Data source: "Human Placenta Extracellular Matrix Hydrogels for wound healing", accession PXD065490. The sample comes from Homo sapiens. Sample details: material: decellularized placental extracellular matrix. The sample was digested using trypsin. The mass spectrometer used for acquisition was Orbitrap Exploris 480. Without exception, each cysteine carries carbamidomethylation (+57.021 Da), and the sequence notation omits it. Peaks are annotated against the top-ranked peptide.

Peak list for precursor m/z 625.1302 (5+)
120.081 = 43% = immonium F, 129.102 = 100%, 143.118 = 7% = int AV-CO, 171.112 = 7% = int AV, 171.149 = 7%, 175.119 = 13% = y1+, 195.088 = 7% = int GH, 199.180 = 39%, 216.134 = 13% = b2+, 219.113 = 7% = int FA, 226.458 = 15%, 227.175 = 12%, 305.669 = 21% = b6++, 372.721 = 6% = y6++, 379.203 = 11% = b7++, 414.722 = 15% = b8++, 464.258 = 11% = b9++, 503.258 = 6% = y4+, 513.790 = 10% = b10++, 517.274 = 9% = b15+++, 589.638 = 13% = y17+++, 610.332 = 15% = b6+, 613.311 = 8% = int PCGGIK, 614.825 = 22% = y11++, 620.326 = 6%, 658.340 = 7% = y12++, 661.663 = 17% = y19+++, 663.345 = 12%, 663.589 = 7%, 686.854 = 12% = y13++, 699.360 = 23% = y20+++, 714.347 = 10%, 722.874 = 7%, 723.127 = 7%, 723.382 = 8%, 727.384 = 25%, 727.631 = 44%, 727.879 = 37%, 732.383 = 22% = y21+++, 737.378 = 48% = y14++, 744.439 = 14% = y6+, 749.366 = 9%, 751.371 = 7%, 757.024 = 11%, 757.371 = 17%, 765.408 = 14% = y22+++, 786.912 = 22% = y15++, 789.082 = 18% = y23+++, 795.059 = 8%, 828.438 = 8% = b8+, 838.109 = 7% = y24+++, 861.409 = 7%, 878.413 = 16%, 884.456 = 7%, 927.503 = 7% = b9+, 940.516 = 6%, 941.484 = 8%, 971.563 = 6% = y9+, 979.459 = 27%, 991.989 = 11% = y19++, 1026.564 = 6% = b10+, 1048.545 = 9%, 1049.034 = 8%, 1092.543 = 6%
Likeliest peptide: SKGTVHFAVVITDGHVTGSPCGGIKLQAER
Confidence: secure, 99%
Next best: nothing close
Mods: only the fixed ones | Calculated mass: 3120.6139 Da | Precursor error: +0.2 ppm | Bond coverage: 17 of 29 | Protein: Collagen alpha-2(VI) chain (COL6A2, P12110) | Residues the ladder does not order: S1-K2, G3-H6, T12-D13, G14-H15, P20-C21, G22-I24, K25-L26, Q27-E29
Another precursor seems to contribute: LLEDRIAEFTTNLTEEEEKSK [z=4] - b2+ 227.175, y5+ 620.326, y6+ 749.366, y7+ 878.413, b8+ 940.516, y8+ 979.459, y9+ 1092.543